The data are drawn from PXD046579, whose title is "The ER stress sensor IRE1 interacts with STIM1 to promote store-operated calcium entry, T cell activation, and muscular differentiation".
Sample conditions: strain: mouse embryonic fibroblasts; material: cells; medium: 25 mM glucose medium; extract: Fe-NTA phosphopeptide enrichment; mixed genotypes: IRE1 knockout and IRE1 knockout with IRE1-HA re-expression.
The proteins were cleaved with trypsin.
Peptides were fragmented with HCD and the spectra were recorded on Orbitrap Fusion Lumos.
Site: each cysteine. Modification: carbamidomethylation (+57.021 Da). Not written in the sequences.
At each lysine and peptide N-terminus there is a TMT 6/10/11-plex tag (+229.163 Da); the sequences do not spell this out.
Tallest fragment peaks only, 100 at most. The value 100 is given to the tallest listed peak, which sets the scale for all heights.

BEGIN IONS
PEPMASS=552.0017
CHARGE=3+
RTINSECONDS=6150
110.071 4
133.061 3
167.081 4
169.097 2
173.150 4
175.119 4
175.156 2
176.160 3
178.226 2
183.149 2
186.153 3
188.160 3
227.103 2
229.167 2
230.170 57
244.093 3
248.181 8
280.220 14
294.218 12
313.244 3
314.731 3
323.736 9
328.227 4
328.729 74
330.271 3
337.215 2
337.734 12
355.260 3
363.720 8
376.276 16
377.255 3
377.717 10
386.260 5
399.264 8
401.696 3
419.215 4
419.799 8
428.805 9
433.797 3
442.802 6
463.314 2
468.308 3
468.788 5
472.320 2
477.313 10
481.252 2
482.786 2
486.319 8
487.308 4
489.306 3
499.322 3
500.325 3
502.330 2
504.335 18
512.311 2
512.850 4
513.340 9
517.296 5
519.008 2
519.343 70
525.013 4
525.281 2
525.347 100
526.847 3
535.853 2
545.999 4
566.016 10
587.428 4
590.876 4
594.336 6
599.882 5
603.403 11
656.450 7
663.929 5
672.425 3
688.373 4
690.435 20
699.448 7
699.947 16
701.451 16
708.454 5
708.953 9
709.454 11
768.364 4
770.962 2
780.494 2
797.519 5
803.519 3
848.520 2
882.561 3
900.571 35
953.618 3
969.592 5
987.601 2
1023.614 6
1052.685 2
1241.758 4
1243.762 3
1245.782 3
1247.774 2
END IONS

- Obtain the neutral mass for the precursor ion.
  That works out to 1652.983 Da: (m/z − 1.00728) × 3.

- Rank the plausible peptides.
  {"KS[Phospho]PLSVQK": "very strong"}

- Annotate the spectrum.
  y1+ 376.276, y2+ 504.335, y3+ 603.403, y4+ 690.435, y5+ 803.519, y6+ 900.571, b1+ 587.428, b1++ 294.218, b2++ 377.717, b4++ 482.786, y2-NH3+ 487.308, y4-H2O+ 672.425, y6-H2O+ 882.561, y7-H3PO4+ 969.592, y7-H2O++ 525.281, b2-H3PO4+ 656.450, b2-H3PO4++ 328.729, b3-H3PO4++ 377.255, b4-H3PO4++ 433.797, b5-H3PO4+ 953.618, b5-H3PO4++ 477.313, b5-H2O++ 517.296, b6-H3PO4+ 1052.685, b6-H3PO4++ 526.847, b7-H3PO4++ 590.876, precursor-H3PO4+++ 519.343, precursor-H2O+++ 545.999, intact tag 230.170